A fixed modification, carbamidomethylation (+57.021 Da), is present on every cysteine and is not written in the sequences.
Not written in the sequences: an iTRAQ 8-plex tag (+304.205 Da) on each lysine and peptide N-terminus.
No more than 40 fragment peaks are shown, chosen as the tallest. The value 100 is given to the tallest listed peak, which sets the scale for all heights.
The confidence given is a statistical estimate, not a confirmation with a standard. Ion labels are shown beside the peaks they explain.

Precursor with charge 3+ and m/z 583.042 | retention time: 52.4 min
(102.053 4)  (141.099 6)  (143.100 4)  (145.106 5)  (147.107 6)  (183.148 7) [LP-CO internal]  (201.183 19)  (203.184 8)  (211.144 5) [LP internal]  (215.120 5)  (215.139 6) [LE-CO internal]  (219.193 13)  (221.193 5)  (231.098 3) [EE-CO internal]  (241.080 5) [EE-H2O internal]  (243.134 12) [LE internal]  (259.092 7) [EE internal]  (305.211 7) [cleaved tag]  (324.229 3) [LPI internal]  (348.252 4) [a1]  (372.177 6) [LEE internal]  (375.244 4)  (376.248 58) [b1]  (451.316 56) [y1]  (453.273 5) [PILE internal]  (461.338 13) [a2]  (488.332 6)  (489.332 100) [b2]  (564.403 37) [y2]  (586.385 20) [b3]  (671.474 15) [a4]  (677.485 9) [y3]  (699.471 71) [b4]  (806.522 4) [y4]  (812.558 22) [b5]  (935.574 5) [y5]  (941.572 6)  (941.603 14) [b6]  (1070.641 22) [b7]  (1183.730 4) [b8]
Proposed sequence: ALPILEELLK
Assignment confidence: near certain, 99%
Backbone bonds with an ion: 9 of 9
Protein: Protein O-mannosyl-transferase TMTC3 (Tmtc3, Q8BRH0)
Taxon: Mus musculus
Precursor neutral mass: 1746.104 Da

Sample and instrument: Taxon: Mus musculus. The sample: material: cultured fibroblast cells; time: 24 h treatment; medium: DMEM with 10% fetal bovine serum; mixed in run: normal NIH-3T3 and Ras-transformed NIH-3T3 cells treated with vehicle (DMSO), geldanamycin, PU-H71 or pochoxime A. The digesting enzyme was trypsin. Spectra were acquired on TripleTOF 5600.